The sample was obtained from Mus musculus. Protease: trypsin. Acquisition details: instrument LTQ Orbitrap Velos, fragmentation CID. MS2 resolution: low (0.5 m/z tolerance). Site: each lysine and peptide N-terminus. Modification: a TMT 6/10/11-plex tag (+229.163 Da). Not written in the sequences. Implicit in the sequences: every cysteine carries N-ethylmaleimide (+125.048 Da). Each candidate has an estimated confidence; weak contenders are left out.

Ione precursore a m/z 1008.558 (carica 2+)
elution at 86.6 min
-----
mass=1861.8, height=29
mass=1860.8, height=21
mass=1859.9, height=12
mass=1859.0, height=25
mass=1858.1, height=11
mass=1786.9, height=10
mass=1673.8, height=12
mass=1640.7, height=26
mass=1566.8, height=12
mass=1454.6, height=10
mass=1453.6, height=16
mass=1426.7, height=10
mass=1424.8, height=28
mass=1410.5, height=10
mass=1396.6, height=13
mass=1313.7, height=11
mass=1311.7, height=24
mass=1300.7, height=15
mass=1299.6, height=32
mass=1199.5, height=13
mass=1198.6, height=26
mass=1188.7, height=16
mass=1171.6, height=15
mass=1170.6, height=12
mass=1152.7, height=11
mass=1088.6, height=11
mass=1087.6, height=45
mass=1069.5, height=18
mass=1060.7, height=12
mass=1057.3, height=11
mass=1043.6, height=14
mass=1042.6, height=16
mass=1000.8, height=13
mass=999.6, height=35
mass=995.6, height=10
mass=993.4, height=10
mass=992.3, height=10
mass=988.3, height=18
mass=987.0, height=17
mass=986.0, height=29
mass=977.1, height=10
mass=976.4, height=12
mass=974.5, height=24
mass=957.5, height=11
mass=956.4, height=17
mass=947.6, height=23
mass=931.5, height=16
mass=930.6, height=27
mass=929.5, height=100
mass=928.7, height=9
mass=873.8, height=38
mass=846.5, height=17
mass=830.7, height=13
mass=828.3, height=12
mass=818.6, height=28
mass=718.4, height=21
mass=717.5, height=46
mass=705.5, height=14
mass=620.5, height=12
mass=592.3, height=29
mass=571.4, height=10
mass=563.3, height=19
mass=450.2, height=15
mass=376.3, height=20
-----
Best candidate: LCQEQLELLSEK - 0.95
Modified residues: only the fixed ones | Formula: C83[13C]8H152N18[15N]2O28S | Calculated mass: 2015.1015 Da | Share of listed intensity explained: 34% | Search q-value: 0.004 | Protein: Caspase activity and apoptosis inhibitor 1 (Caap1, Q8VDY9) | Protein's organism: Mus musculus
Peak identities:
mz,ion
376.3,y1
592.3,y3
705.5,y4
818.6,y5
947.6,y6
1060.7,y7
1188.7,y8
1673.8,y11
571.4,b2
828.3,b4
956.4,b5
1069.5,b6
1198.6,b7
1311.7,b8
1424.8,b9
1640.7,b11
1042.6,y7-18
1171.6,y8-17
1170.6,y8-18 or a7
999.6,p-18^2
957.5,b5 M+1
1199.5,b7 M+1